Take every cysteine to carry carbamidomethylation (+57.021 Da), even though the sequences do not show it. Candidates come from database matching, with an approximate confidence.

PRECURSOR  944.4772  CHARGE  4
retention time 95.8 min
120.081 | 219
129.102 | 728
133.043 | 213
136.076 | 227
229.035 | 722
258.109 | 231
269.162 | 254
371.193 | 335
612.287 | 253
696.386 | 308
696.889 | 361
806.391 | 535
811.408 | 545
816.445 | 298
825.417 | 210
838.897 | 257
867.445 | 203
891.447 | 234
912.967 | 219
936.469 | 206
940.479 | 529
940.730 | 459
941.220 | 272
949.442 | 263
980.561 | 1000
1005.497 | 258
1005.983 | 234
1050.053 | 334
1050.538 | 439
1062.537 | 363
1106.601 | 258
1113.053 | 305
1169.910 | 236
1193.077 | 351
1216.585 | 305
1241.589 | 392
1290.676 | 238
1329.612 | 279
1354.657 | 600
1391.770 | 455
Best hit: KSKDYEFMWNPHLGYILTCPSNLGTGLRAGVHI
Estimated confidence: weak
Peak labels:
m/z 269.16: y2
m/z 980.56: y10
m/z 1391.77: y14
m/z 696.39: y14(2+)
m/z 1050.05: y20(2+)
m/z 1106.60: y21(2+)
m/z 1329.61: b10
m/z 838.90: b13(2+)
m/z 1005.50: b16(2+)
m/z 120.08: imm F
m/z 133.04: imm C(cam)
m/z 136.08: imm Y
m/z 696.89: y14(2+) isotope

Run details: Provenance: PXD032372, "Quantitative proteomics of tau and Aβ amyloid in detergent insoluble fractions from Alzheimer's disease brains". Taxonomy: Homo sapiens. Sample details: material: frontal cortex; clinical group: Alzheimer's disease. The digest was prepared with Lys-N. Run on Orbitrap Eclipse, fragmented with HCD.